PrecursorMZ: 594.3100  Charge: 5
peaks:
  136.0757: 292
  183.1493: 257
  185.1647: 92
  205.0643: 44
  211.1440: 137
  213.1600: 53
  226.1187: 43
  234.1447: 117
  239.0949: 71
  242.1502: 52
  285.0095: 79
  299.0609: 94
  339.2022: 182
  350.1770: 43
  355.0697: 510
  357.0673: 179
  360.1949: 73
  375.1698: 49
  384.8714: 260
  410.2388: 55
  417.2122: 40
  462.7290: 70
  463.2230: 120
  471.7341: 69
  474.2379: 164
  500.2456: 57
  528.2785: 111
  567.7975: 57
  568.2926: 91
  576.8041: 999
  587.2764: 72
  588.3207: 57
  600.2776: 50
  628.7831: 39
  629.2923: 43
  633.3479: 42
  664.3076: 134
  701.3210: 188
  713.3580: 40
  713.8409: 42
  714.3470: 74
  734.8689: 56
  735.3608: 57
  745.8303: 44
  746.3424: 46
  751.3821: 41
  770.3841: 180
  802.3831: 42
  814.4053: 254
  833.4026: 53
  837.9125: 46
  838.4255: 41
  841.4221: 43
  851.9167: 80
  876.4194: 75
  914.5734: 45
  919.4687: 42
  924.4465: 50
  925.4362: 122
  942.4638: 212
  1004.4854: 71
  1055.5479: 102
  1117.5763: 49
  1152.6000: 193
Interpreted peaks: 234.1447: y2 +SK, 500.2456: y4 +HE, 587.2764: y5 +S, 701.3210: y6 +N, 814.4053: y7 +I, 942.4638: y8 +Q, 471.7341: y8^2+, 1055.5479: y9 +L, 528.2785: y9^2+, 1152.6000: y10 +P, 576.8041: y10^2+, 384.8714: y10^3+, 633.3479: y11^2+ +I, 213.1600: b2 +LV, 360.1949: b3 +M(ox), 417.2122: b4 +G, 474.2379: b5 +G, 734.8689: b13^2+, 770.3841: b14^2+ +A, 851.9167: b15^2+ +Y, 924.4465: y8-H2O, 925.4362: y8-NH3, 462.7290: y8-H2O^2+, 463.2230: y8-NH3^2+, 567.7975: y10-H2O^2+, 568.2926: y10-NH3^2+, 410.2388: b5-CH4SO, 185.1647: a2, 183.1493: int IP-CO, 205.0643: int M(ox)G, 211.1440: int IP, 226.1187: int PQ, 242.1502: int QL, 339.2022: int PLQ, 136.0757: immonium Y
Likeliest peptide: LVM(ox)GGPQQLYHLDAYIPLQINSHESK
Match confidence: highly likely
Modifications: oxidation on M3
Formula: C133H207N35O40S
Monoisotopic mass: 2966.4960 Da
Error: +5.9 ppm
Matched intensity: 69%
Protein's organism: Homo sapiens
Residues the ladder does not order: L1-V2, P6-D13, H23-E24, S25-K26

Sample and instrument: Taxon: Homo sapiens. The protein sample was treated with trypsin for digestion. Tandem mass spectra were obtained by HCD.